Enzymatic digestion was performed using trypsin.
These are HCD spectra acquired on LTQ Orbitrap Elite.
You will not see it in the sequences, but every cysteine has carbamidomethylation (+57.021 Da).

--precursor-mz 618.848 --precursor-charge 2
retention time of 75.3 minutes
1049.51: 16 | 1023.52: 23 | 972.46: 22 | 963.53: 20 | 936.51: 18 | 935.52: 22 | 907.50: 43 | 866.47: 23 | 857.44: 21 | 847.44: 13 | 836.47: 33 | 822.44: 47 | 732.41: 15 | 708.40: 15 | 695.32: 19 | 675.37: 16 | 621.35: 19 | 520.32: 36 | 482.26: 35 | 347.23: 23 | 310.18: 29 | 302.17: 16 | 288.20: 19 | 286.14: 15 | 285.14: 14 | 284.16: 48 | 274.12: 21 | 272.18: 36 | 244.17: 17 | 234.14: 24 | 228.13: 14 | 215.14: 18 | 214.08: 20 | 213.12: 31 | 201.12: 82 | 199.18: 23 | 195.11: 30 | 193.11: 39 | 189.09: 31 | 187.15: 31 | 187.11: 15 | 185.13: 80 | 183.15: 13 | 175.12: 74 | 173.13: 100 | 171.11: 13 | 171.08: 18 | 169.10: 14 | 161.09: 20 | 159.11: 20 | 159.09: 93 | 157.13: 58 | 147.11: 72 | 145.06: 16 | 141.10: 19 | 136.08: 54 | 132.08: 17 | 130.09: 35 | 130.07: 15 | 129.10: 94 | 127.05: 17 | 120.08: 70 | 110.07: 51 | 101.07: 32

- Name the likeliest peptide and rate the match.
  TSLLNTSPIYK
Match confidence: secure

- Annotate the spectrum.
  {"147.11": "y1", "310.18": "y2", "520.32": "y4", "708.40": "y6", "822.44": "y7", "935.52": "y8", "189.09": "b2", "302.17": "b3", "129.10": "y1-H2O", "130.09": "y1-NH3", "171.08": "b2-H2O", "284.16": "b3-H2O", "161.09": "a2", "286.14": "int TSP", "136.08": "imm. Y"}

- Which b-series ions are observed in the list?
  b2 and b3.